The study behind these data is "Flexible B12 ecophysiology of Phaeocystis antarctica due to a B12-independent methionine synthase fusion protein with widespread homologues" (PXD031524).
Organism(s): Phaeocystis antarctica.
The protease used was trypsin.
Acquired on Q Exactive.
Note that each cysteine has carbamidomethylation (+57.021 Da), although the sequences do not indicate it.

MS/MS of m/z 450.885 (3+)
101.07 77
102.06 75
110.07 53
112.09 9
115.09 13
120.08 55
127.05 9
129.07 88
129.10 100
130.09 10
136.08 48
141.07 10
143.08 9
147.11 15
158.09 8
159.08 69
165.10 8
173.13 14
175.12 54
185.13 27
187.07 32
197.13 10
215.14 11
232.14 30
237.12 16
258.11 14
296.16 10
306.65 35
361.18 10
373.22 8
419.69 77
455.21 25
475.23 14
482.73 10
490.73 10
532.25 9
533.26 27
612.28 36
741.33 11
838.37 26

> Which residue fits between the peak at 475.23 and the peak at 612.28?
Spacing 137.05 -> histidine (H), residue mass 137.06.

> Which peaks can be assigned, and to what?
b2+ 129.07, y7++ 419.69, a2+ 101.07, Imm-E 102.06, int(EG-CO) 159.08, y1+ 175.12, Imm-H 110.07, y5+ 612.28, y5++ 306.65, int(EG) 187.07, y2+ 232.14, int(LA) 185.13, y7+ 838.37, y8++ 455.21, b3+ 258.11, y4+ 475.23, int(AA-CO) 115.09, y6+ 741.33, y9++ 490.73, y3+ 361.18, Imm-R-NH3 112.09, int(AA) 143.08, y1-NH3+ 158.09

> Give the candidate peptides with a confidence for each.
GAELAAPEHNEGR [secure]

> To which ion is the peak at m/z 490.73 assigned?
You are looking at y9++ at m/z 490.73, which corresponds to the last 9 residues (AAPEHNEGR), charge 2+.